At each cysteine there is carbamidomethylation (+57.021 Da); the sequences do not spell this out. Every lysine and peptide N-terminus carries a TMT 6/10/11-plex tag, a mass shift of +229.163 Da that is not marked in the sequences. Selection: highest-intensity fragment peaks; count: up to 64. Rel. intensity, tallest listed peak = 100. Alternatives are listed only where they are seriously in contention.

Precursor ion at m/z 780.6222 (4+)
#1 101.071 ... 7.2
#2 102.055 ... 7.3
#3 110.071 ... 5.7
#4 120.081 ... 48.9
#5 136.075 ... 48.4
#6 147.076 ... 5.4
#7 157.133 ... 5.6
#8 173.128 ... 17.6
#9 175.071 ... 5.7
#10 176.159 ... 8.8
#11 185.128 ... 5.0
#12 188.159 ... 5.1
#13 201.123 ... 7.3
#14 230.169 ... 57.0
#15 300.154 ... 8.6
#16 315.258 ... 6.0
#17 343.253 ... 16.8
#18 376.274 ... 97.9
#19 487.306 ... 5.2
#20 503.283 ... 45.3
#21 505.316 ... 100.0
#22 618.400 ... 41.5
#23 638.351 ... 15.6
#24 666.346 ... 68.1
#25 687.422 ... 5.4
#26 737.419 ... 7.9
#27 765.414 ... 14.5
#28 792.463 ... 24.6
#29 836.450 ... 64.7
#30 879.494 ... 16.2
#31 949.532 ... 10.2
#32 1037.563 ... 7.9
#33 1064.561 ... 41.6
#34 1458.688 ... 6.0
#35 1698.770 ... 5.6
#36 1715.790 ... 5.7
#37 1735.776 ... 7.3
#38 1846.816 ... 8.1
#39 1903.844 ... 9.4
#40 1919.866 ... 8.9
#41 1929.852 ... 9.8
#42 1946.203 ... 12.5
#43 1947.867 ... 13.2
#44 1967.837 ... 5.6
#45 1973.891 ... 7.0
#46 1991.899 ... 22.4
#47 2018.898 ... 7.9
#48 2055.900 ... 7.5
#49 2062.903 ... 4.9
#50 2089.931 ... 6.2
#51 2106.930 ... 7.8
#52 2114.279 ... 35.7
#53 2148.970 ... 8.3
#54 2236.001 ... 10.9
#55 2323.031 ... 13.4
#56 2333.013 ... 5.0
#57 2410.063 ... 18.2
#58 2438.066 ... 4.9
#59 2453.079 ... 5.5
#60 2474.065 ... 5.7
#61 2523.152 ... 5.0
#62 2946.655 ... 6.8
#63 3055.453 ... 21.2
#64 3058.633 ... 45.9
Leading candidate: LCYVALDFEQEM[+15.9949]QTAASSSSIEK, carrying a potassium ion in place of a proton (+37.956 Da) at an undetermined site (45%); else LCYVALDFEQEM[+15.9949]QTAASSSSLEK plus a potassium ion in place of a proton (+37.956 Da), site not determined (45%)
The sequence fits with Ile and with Leu.
Observed mass: 3118.460 Da
Annotated peaks for the first candidate: 101.071 -> Q immonium | 102.055 -> E immonium | 120.081 -> F immonium | 136.075 -> Y immonium | 147.076 -> int. SS-CO | 157.133 -> int. AL-CO | 173.128 -> int. SI-CO | 175.071 -> int. SS | 185.128 -> int. AL | 201.123 -> int. SI | 230.169 -> tag ion | 300.154 -> int. ALD | 315.258 -> a1 | 343.253 -> b1 | 376.274 -> y1 | 487.306 -> y2-H2O | 503.283 -> b2 | 505.316 -> y2 | 618.400 -> y3 | 638.351 -> a3 | 666.346 -> b3 | 687.422 -> y4-H2O | 737.419 -> a4 | 765.414 -> b4 | 792.463 -> y5 | 836.450 -> b5 | 879.494 -> y6 | 949.532 -> b6 | 1037.563 -> y8 | 1064.561 -> b7 | 1715.790 -> y14-CH4SO | 1846.816 -> b13-CH4SO | 1947.867 -> b14-CH4SO | 1991.899 -> y16-CH4SO | 2018.898 -> b15-CH4SO | 2055.900 -> y16 | 2089.931 -> b16-CH4SO | 2106.930 -> y17-CH4SO | 2438.066 -> b20-CH4SO

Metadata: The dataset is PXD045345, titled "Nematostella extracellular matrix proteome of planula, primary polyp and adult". The origin of the sample is Nematostella vectensis. Experimental condition: material: decellularized mesoglea (extracellular matrix). Protein digestion was performed with trypsin. The instrument used was Q Exactive.